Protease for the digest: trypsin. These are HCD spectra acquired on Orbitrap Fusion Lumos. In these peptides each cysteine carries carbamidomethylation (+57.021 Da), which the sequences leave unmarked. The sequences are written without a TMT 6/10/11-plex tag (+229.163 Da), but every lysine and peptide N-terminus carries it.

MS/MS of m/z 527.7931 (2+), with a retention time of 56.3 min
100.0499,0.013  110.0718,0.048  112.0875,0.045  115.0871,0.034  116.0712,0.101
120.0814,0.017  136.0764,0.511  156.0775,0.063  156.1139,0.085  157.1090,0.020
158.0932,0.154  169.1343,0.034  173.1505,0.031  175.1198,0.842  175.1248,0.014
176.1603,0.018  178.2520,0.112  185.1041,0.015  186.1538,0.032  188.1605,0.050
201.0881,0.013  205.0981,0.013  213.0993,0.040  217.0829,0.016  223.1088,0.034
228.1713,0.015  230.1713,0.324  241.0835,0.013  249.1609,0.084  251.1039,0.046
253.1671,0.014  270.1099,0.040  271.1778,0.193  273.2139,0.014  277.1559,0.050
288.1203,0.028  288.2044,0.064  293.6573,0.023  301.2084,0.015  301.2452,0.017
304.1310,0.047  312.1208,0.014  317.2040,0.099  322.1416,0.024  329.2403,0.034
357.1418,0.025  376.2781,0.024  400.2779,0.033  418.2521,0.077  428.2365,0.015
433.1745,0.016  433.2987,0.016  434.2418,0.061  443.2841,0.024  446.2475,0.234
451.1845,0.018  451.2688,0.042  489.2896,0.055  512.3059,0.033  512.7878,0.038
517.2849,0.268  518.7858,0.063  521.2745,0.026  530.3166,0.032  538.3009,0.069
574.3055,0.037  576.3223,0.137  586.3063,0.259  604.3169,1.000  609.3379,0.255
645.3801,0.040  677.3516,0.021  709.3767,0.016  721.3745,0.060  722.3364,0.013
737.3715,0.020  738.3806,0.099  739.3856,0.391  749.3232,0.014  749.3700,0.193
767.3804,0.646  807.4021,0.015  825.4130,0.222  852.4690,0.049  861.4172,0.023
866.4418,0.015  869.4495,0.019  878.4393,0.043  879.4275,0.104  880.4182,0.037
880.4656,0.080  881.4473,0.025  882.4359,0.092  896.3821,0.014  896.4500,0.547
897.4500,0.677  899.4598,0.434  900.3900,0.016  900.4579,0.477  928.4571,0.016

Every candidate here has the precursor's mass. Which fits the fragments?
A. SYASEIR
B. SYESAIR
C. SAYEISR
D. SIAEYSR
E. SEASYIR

Choose E, SEASYIR. Number of matched b and y ions: 6 for A, 6 for B, 4 for C, 4 for D and 12 for E.

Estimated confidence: confident
Ions assigned: 112.0875 [imm. R-17], 136.0764 [imm. Y], 157.1090 [y1-18], 158.0932 [y1-17], 175.1198 [y1], 201.0881 [EA internal], 223.1088 [SY-28 internal], 230.1713 [tag ion], 249.1609 [YI-28 internal], 251.1039 [SY internal], 270.1099 [EAS-18 internal], 271.1778 [y2-17], 277.1559 [YI internal], 288.1203 [EAS internal], 288.2044 [y2], 304.1310 [ASY-18 internal], 317.2040 [b1], 322.1416 [ASY internal], 418.2521 [a2], 428.2365 [b2-18], 434.2418 [y3-17], 446.2475 [b2], 451.1845 [EASY internal], 451.2688 [y3], 489.2896 [a3], 517.2849 [b3], 518.7858 [precursor-18^2], 521.2745 [y4-17], 538.3009 [y4], 576.3223 [a4], 586.3063 [b4-18], 604.3169 [b4], 609.3379 [y5], 738.3806 [y6], 739.3856 [a5], 749.3700 [b5-18], 767.3804 [b5], 852.4690 [a6], 880.4656 [b6]